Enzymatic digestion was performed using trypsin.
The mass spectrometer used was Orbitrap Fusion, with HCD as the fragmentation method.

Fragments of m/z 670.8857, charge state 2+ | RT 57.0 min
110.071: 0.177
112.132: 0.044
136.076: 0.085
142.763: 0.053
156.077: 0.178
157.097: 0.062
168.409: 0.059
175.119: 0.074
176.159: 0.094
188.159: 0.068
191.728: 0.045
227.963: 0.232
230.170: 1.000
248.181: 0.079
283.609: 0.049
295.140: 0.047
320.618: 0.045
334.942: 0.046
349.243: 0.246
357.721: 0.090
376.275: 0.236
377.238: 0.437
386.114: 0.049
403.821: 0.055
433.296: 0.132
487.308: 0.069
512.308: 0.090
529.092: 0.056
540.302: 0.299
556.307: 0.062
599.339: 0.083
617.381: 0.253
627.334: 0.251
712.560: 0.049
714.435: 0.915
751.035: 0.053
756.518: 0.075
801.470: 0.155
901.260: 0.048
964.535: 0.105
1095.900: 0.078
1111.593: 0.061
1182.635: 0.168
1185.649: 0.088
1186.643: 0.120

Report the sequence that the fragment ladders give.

Precursor at m/z 670.8857 and 2+, hence neutral mass 1339.757 Da.

The y series is read from the C-terminus and starts from water plus a proton (19.018):
y1 376.275: +357.257 = K(+229.16)
y2 433.296: +57.021 = G
y4 617.381: +184.085 = a gap (could be P + S, in either order)
y5 714.435: +97.054 = P
y6 801.470: +87.035 = S
y7 964.535: +163.065 = Y
Subtract the last y ion from the whole peptide (MH+): 376.23 = F with the terminal +229.16

b series, reading in from the N-terminus, initial value a proton (1.007):
b1 377.238: +376.231 = F with the terminal +229.16
b2 540.302: +163.064 = Y
b3 627.334: +87.032 = S

Combined: [TMT6plex]-FYSP<184.085>GK[TMT6plex]. These steps give only the mass of each gap.

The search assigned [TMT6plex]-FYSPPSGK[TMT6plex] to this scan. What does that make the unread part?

PS accounts for the 184.085 gap (calc. 184.085).
Peptide mass: 1339.754 Da (calculated).

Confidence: confident, 99%
Fragment annotation: 230.17 is cleaved tag, 714.44 is y5, 377.24 is b1, 540.30 is b2, 617.38 is y4, 627.33 is b3, 349.24 is a1, 376.28 is y1, 801.47 is y6, 433.30 is y2, 964.54 is y7, 512.31 is a2, 357.72 is y5++, 136.08 is immonium Y, 599.34 is a3